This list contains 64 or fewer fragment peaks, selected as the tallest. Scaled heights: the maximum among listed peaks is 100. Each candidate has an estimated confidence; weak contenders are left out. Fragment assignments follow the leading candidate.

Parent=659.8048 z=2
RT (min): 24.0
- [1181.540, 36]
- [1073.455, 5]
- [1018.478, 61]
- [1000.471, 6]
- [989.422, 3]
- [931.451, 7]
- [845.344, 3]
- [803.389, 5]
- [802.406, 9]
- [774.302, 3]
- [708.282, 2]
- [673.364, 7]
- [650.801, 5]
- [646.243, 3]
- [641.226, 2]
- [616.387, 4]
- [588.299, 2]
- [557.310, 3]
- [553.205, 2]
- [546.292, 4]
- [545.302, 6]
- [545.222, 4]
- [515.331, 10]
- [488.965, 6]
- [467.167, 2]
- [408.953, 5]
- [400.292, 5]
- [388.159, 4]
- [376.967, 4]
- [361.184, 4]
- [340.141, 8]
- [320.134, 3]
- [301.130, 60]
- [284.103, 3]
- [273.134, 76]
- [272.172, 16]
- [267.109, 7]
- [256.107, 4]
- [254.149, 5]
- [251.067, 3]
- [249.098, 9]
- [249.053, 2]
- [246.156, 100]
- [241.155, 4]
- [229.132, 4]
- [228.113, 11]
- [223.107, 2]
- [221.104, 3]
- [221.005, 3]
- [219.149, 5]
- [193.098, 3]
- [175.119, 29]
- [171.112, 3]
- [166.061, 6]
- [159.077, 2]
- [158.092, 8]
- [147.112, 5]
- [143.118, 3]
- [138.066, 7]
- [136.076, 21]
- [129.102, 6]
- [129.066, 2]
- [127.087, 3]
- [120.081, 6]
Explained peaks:
| m/z | ion |
|---|---|
| 246.156 | y2 |
| 273.134 | a2 |
| 1018.478 | y9 |
| 301.130 | b2 |
| 1181.540 | y10 |
| 175.119 | y1 |
| 136.076 | immonium Y |
| 802.406 | y7 |
| 158.092 | y1-NH3 |
| 673.364 | y6 |
| 931.451 | y8 |
| 545.302 | y5 |
| 1000.471 | y9-H2O |
| 650.801 | precursor-H2O 2+ |
| 1073.455 | b9 |
| 229.132 | y2-NH3 |
| 388.159 | b3 |
| 361.184 | y3 |
| 845.344 | b7 |
| 774.302 | b6 |
| 646.243 | b5 |
Sequences that fit:
1. HYSEEQAIDAR | 99%
Chemical formula: C55H83N17O21 | Precursor error: +0.1 ppm | Matched intensity: 70% | Measured neutral mass: 1317.595 Da

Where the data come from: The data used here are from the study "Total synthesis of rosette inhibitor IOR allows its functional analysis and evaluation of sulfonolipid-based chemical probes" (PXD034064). The peptides come from proteins digested with trypsin.